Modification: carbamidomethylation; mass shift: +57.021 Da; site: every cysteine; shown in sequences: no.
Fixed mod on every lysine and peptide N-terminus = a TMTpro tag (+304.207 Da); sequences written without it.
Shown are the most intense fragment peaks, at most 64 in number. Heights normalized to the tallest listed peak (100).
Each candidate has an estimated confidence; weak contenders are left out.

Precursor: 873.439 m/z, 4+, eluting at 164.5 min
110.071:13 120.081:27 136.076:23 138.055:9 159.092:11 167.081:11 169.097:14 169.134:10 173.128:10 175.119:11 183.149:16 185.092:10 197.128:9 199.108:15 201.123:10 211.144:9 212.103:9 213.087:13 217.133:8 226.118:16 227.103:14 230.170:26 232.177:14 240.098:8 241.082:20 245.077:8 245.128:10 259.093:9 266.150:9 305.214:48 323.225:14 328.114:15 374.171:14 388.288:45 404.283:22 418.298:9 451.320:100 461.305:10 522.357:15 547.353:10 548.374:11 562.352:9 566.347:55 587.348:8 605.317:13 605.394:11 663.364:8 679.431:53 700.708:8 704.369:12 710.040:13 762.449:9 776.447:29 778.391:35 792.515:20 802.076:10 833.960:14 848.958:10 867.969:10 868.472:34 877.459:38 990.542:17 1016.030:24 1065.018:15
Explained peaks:
451.320	y1
566.347	y2
679.431	y3
792.515	y4
404.283	b1
663.364	b4
778.391	b5
877.459	b6
990.542	b7
776.447	b9^2
833.960	b10^2
868.472	b11-H3PO4^2
1065.018	b14-H3PO4^2
199.108	int. PE-CO
217.133	int. PF-CO
227.103	int. PE
245.128	int. PF
374.171	int. PFE
562.352	int. EK
120.081	imm F
305.214	whole tag
ID: VSGDDVIEKDS[Phospho]PES[Phospho]PFEVIIDK
P(correct): 99%
Formula: C130[13C]21H245N27[15N]6O55P2
Calculated mass: 3489.7391 Da
Matched intensity: 51%
Backbone bonds with an ion: 11 of 21
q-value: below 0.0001
Observed mass: 3489.727 Da
Order not shown by the fragments: S2-D4, E8-K9, S11-V18

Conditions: Sample origin: Homo sapiens. Experimental condition: material: cortical organoids. The peptides come from proteins digested with trypsin. The spectra come from Orbitrap Fusion Lumos, and fragmentation was by HCD.